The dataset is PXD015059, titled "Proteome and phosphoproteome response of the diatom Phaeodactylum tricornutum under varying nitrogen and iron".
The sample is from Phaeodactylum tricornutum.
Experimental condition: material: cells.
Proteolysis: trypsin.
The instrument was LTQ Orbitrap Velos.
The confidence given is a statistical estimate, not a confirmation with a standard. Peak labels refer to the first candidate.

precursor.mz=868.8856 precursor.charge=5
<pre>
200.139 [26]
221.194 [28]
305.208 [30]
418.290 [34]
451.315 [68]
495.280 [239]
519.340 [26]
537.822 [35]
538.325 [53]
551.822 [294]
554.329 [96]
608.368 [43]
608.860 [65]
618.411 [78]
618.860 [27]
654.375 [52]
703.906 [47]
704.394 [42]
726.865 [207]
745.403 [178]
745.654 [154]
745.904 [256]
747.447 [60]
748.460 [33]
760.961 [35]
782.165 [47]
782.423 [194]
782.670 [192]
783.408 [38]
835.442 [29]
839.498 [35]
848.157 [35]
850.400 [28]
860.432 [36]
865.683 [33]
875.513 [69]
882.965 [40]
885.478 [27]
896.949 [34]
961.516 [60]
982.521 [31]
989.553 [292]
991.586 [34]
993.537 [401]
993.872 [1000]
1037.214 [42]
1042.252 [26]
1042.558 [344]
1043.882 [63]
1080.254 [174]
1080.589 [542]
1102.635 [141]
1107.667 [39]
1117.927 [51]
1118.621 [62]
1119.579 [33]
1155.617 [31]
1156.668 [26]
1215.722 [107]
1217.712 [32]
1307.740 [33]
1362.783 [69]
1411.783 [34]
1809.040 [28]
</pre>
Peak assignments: y22³⁺ M+1 = 993.872 | y24³⁺ M+1 = 1080.589 | y22³⁺ = 993.537 | y23³⁺ = 1042.558 | b6 = 989.553 | y28⁵⁺ = 745.403 | y24³⁺ = 1080.254 | b7 = 1102.635 | b8 = 1215.722 | y8²⁺ = 554.329 | b3 = 618.411 | b5 = 875.513 | b9 = 1362.783 | b4 = 747.447 | y10²⁺ = 654.375 | y8 = 1107.667 | b1 = 418.290 | y10 = 1307.740 | y9²⁺ = 618.860 | b2 = 519.340
Best candidate: [iTRAQ8plex]-LTVEQNIIFPNVDEDK[iTRAQ8plex]VDELLAEPAFGAGK[iTRAQ8plex]R
Posterior probability: 0.90
Calculated monoisotopic mass: 4339.3832 Da | Intensity explained: 56% | Organism: Phaeodactylum tricornutum | Stretches of unproven order: P10-L21, P24-R31